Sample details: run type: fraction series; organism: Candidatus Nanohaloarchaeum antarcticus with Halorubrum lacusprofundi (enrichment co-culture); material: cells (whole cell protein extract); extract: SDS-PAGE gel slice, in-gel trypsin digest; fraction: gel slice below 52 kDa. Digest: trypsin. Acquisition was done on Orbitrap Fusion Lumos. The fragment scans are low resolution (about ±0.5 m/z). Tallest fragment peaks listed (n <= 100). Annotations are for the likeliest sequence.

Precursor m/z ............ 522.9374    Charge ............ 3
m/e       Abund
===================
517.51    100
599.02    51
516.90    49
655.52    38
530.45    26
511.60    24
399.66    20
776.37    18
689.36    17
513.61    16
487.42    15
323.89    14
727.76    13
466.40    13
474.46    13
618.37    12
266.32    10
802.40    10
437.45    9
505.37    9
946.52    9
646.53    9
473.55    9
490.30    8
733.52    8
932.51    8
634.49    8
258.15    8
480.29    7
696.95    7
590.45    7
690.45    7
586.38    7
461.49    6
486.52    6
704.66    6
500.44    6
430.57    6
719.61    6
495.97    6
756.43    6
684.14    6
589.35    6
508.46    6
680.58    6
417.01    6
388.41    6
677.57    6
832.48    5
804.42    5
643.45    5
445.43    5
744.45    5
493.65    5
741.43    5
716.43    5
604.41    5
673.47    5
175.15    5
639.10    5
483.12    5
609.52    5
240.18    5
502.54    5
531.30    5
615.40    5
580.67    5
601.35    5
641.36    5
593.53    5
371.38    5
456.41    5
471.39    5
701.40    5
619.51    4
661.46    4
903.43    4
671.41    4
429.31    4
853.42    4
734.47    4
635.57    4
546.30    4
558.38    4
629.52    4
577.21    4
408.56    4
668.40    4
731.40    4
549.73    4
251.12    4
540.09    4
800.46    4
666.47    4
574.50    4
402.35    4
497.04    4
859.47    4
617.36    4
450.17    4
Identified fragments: 175.15 = y1; 266.32 = y4++; 323.89 = y5++; 466.40 = y8++; 530.45 = y9++; 599.02 = y10++; 399.66 = y10+++; 655.52 = y11++; 437.45 = y11+++; 258.15 = b2; 490.30 = b4-H2O; 618.37 = b5-H2O; 689.36 = b6-H2O; 646.53 = y5 or y11-H2O++; 516.90 = p-H2O+++; 619.51 = b5-H2O isotope; 690.45 = b6-H2O isotope
Leading candidate: EQIHQAVDDSLRR (0.99)
Modifications: none; Calculated mass: 1565.7910 Da; Error: -0.4 ppm; Precursor neutral mass: 1565.790 Da; Stretches of unproven order: E1-Q2, A6-D8, S10-R12